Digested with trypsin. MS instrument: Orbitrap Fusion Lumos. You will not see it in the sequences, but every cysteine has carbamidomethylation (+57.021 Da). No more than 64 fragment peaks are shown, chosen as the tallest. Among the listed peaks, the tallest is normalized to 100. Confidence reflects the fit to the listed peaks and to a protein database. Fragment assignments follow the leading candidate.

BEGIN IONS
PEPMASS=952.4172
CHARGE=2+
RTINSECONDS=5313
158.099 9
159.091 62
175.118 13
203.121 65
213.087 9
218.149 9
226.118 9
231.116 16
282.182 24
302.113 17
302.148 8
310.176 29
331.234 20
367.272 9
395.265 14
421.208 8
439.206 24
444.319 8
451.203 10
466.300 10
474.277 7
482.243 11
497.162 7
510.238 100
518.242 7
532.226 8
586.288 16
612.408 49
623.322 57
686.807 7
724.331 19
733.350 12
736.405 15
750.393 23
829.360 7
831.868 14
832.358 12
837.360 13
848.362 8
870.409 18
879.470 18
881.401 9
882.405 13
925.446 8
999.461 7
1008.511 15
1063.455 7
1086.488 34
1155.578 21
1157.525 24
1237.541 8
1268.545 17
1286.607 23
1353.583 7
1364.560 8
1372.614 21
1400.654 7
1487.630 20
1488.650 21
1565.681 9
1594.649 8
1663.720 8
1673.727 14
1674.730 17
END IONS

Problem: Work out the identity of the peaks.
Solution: 310.176 y2; 586.288 y4; 733.350 y5; 870.409 y6; 999.461 y7; 1086.488 y8; 1157.525 y9; 1372.614 y11; 686.807 y11++; 1487.630 y12; 1673.727 y13; 837.360 y13++; 231.116 b2; 532.226 b4; 1594.649 b13; 421.208 y3-H2O; 1268.545 y10-NH3; 203.121 a2; 159.091 immonium W; 1674.730 y13 iso1

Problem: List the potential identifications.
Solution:
1. MVWDSQASEHFFEYK (99%)

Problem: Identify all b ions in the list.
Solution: b2, b4 and b13.